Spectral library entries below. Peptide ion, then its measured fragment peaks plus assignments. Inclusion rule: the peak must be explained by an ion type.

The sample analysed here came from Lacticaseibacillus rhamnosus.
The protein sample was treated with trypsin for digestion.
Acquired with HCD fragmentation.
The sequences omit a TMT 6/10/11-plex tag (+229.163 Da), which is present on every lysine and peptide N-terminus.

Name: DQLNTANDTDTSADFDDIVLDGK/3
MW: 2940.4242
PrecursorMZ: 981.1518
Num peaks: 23
120.081 18 F immonium
230.170 37 cleaved tag
345.197 52 b1
376.275 15 y1
378.129 21 int DFD
433.297 100 y2
473.257 16 b2
493.158 14 int DFDD
548.324 91 y3
586.338 25 b3
661.410 87 y4
700.385 36 b4
760.477 84 y5
801.429 37 b5
872.467 50 b6
873.560 15 y6
986.510 25 b7
1101.541 29 b8
1103.615 25 y8
1202.588 13 b9
1250.681 17 y9
1317.612 19 b10
1365.705 14 y10
P(correct): 99%